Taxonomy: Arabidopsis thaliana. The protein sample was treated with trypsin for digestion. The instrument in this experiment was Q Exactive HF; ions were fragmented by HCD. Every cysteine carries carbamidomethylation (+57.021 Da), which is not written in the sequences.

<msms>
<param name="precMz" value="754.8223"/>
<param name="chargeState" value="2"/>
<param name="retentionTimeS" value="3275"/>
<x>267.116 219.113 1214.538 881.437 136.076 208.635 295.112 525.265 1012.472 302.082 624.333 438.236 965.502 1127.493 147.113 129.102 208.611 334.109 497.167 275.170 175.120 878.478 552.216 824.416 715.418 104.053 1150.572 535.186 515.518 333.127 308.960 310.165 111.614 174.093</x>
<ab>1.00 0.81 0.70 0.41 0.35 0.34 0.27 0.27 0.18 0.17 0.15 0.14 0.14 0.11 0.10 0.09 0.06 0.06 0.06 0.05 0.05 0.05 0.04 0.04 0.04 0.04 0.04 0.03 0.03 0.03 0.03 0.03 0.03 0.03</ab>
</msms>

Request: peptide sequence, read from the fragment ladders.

A precursor at m/z 754.8223 with charge 2+ means a neutral mass of 1507.630 Da.

y-ion ladder, read starting at the C-terminus, from H2O plus a proton (19.018):
y1 147.113: +128.095 = K
y2 275.170: +128.057 = Q
y3 438.236: +163.066 = Y
y4 525.265: +87.029 = S
y5 624.333: +99.068 = V
y7 824.416: +200.083 = maybe A + E; order not shown
y8 881.437: +57.021 = G
y9 1012.472: +131.035 = M
y10 1127.493: +115.021 = D
y11 1214.538: +87.045 = S
Intact peptide (MH+) less the final y ion: 294.10 = maybe F + M(+15.99), or M + Y; order not shown

Reading from the N-terminal end, the b series starts at a proton (1.007):
b2 295.112: +294.105 = maybe F + M(+15.99), or M + Y; order not shown
b4 497.167: +202.055 = maybe D + S; order not shown

Putting the steps together: [gap 294.105]SDMG[gap 200.083]VSYQK. This is not a full sequence.

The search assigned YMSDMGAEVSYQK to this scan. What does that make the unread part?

- YM: calculated 294.104, observed 294.105
- AE: calculated 200.080, observed 200.083
The peptide's calculated mass is 1507.632 Da.

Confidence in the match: very strong, 99%
Identified fragments: 147.113 [y1]; 275.170 [y2]; 438.236 [y3]; 525.265 [y4]; 624.333 [y5]; 824.416 [y7]; 881.437 [y8]; 1012.472 [y9]; 1127.493 [y10]; 1214.538 [y11]; 295.112 [b2]; 497.167 [b4]; 129.102 [y1-H2O]; 267.116 [a2]; 334.109 [internal MSD]; 104.053 [imm(M)]; 136.076 [imm(Y)]